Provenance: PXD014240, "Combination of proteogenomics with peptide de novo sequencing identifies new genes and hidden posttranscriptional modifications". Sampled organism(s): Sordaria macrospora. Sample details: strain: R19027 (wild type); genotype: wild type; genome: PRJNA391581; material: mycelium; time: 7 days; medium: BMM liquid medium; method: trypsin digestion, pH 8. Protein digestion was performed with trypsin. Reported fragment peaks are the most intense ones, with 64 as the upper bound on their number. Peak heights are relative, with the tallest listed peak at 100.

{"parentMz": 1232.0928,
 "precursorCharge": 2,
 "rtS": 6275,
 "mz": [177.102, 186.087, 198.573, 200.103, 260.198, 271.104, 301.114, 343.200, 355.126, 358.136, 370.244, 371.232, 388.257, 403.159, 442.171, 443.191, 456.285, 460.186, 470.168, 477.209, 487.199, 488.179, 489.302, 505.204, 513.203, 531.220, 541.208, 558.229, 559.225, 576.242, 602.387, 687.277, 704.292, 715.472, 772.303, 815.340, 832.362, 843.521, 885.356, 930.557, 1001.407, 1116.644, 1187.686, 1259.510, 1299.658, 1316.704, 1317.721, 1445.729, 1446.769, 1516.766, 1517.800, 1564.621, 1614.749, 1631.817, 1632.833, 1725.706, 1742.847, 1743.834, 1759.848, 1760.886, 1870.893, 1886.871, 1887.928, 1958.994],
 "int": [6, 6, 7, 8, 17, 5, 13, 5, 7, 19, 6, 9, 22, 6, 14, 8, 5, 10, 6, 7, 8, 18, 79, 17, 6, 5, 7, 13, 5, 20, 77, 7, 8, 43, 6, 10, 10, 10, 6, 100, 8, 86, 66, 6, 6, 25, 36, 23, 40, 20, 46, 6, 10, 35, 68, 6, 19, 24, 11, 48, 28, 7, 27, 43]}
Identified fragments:
- y8, 930.56
- y9, 1116.64
- y4, 489.30
- y5, 602.39
- y14 isotope, 1632.83
- y10, 1187.69
- y17, 1958.99
- y6, 715.47
- y14, 1631.82
- y16-NH3, 1870.89
- y16, 1887.93
- y11, 1316.70
- y3, 388.26
- b6, 576.24
- b4, 358.14
- y15-NH3, 1742.85
- b5-NH3, 488.18
- y2, 260.20
- b5, 505.20
- b3, 301.11
- b6-H2O, 558.23
- b8, 832.36
- y7, 843.52
- b8-NH3, 815.34
- y3-NH3, 371.23
- AQQD internal, 443.19
- b5-H2O, 487.20
- AQ internal, 200.10
- b10-NH3, 1001.41
- b7, 704.29
- b7-NH3, 687.28
- a5, 477.21
- y3-H2O, 370.24
- GQ internal, 186.09
- LTQ internal, 343.20
- b6-NH3, 559.23
- QILT internal, 456.29
Best match: DGQGFAQQDAEEAWSQILTQLK
Probability: 99%
Other contenders: n/a
Intensity explained: 71%; Backbone bonds with an ion: 16 of 21; Protein: Ubiquitin carboxyl-terminal hydrolase (SMACR_06800, A0A8S8ZPZ3); Residues: 189-210; Neutral mass: 2462.171 Da